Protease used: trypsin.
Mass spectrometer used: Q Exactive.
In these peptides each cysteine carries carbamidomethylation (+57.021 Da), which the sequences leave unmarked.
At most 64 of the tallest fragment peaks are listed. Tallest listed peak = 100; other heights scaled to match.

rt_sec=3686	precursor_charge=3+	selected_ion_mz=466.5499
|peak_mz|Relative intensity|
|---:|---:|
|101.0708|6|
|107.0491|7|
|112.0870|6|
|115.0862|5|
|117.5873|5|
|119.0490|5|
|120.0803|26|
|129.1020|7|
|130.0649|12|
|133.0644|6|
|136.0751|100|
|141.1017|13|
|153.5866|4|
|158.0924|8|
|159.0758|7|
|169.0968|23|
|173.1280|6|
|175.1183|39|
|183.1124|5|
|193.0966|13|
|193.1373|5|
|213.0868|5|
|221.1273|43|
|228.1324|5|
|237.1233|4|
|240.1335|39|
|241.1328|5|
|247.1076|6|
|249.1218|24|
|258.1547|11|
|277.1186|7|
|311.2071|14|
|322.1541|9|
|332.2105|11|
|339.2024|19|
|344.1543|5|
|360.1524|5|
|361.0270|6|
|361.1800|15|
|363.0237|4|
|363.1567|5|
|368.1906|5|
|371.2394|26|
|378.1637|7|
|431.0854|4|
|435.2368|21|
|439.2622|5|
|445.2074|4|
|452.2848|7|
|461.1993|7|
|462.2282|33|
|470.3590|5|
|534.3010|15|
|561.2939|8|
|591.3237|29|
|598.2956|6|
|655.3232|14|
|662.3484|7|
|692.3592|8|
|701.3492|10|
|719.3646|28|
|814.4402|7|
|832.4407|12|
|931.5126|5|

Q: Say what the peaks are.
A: 175.1183 y1 +R | 322.1541 y2 +M[+15.9949] | 435.2368 y3 +L | 598.2956 y4 +Y | 655.3232 y5 +G | 249.1218 b2 +TF | 378.1637 b3 +E | 158.0924 y1-NH3 | 258.1547 y2-CH4SO | 371.2394 y3-CH4SO | 534.3010 y4-CH4SO | 591.3237 y5-CH4SO | 360.1524 b3-H2O | 461.1993 b4-H2O | 221.1273 a2 | 112.0870 imm R-NH3 | 120.0803 imm F | 136.0751 imm Y

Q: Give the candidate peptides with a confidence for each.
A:
1) TFETYTGYLM[+15.9949]R, 0.99
Further peaks fit a co-eluting peptide: AGVPAAVIGTVTGER, 3+, precursor 466.59. Ions: 228.1324 b3 | 361.1800 y3 | 462.2282 y4 | 561.2939 y5 | 662.3484 y6 | 719.3646 y7 | 931.5126 y9